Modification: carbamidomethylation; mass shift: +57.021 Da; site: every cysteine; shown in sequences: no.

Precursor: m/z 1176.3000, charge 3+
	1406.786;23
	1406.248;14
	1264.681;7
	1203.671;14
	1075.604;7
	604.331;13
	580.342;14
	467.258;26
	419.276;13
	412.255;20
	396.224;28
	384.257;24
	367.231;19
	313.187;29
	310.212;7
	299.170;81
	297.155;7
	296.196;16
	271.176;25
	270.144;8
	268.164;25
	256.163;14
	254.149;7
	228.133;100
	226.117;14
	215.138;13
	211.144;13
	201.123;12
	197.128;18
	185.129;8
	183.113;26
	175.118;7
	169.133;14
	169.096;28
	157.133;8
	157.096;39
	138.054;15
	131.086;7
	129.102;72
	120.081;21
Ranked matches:
1. GVAALTSDPAVQAIVLDTASDVLDKASSLIEEAKK as its M+1 isotope [toss-up, 60%]
Observed mass: 3525.878 Da (M+1 peak)
Annotation: b3 228.133 | b4 299.170 | a2 129.102 | b2 157.096 | int(QAI) 313.187 | int(PA) 169.096 | int(PAVQ) 396.224 | int(SL-H2O) 183.113 | int(PAVQA) 467.258 | a4 271.176 | int(PAV) 268.164 | a5 384.257 | b5 412.255 | int(LT-H2O) 197.128 | y11 1203.671 | int(PAVQAI) 580.342 | y27(2+) 1406.248 | int(AAL) 256.163 | int(LT) 215.138 | y5 604.331 | int(SL) 201.123 | int(AL-CO) 157.133 | int(AL) 185.129 | y10 1075.604

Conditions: Source species: Homo sapiens. Conditions of this sample: material: peripheral blood mononuclear cells; treatment: inflammatory stimulation; extract: nuclear proteins; method: Q Exactive LC-MS/MS. Protease for the digest: trypsin. Fragmentation method: HCD.